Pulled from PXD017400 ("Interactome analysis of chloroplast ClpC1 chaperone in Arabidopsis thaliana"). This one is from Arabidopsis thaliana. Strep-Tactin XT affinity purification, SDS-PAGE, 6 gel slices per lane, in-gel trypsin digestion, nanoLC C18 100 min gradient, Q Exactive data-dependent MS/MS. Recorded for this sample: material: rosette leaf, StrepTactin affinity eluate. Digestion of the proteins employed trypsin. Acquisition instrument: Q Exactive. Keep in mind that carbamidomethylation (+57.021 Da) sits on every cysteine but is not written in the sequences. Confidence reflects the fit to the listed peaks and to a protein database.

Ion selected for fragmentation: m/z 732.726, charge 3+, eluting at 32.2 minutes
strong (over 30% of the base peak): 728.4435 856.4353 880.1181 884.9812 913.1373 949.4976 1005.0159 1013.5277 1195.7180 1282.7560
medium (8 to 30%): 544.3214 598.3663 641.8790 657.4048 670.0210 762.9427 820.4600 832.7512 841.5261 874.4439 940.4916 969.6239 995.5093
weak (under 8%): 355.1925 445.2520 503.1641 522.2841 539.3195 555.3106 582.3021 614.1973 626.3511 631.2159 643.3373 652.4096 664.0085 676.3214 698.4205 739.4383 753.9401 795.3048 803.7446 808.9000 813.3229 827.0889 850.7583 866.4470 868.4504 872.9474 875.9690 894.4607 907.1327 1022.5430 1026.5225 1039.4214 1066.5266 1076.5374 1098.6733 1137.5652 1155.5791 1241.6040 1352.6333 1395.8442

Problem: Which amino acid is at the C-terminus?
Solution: Arginine (R)

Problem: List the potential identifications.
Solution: AVQEEDELSPEKLAIVNVGR
Certainty: 99%

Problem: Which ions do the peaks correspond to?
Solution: 445.25 = y(4), 503.16 = internal EEDE, 539.32 = internal PEKLA, 544.32 = y(5), 598.37 = y(11)++, 641.88 = y(12)++, 657.40 = y(6), 698.42 = y(13)++, 728.44 = y(7), 753.94 = y(14)-H2O++, 762.94 = y(14)++, 820.46 = y(15)++, 841.53 = y(8), 875.97 = y(16)-H2O++, 884.98 = y(16)++, 940.49 = y(17)-H2O++, 949.50 = y(17)++, 969.62 = y(9), 1005.02 = y(18)-NH3++, 1013.53 = y(18)++, 1098.67 = y(10), 1195.72 = y(11), 1282.76 = y(12), 1395.84 = y(13)

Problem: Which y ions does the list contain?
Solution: y4, y5, y6, y7, y8, y9, y10, y11, y12, y13, y14, y15, y16, y17 and y18.

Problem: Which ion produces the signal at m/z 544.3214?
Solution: m/z 544.3214 corresponds to y(5), i.e. the last 5 residues (VNVGR), charge 1+.

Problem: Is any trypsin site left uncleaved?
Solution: Uncut after K12; total 1.